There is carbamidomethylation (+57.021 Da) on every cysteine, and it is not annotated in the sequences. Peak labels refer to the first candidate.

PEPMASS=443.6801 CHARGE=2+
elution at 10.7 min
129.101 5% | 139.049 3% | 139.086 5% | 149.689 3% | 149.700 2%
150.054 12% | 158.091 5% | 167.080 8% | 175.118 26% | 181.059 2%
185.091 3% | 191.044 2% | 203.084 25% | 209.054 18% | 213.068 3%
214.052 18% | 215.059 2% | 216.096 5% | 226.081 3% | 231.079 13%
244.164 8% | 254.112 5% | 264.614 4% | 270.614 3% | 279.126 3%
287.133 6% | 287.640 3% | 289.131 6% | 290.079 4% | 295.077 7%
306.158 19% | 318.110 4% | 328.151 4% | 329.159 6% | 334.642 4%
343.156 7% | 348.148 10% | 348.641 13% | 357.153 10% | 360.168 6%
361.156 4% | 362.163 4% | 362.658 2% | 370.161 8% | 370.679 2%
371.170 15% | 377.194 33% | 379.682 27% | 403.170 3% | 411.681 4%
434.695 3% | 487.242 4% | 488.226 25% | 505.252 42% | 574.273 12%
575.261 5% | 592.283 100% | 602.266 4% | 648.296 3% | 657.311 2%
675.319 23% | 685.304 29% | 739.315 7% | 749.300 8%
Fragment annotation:
175.118 y1+ +R
306.158 y2+ +M
377.194 y3+ +A
505.252 y4+ +Q
592.283 y5+ +S
739.315 y6+ +M(ox)
370.161 y6++
295.077 b2+ +M(ox)M(ox)
158.091 y1-NH3+
289.131 y2-NH3+
360.168 y3-NH3+
487.242 y4-H2O+
488.226 y4-NH3+
574.273 y5-H2O+
575.261 y5-NH3+
287.640 y5-H2O++
675.319 y6-CH4SO+
361.156 y6-H2O++
231.079 b2-CH4SO+
318.110 b3-CH4SO+
411.681 parent-CH4SO++
203.084 int. AM
216.096 int. SQ
287.133 int. SQA
Top hit: M(ox)M(ox)SQAMR [99%]
Modifications: oxidation on M1 and oxidation on M2 | Molecular formula: C32H59N11O12S3 | Precursor mass error: -5.7 ppm | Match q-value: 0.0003 | Observed mass: 885.346 Da | Residues the ladder does not order: none

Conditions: Digestion enzyme: trypsin. The mass spectrometer used was Orbitrap Fusion Lumos, with HCD as the fragmentation method.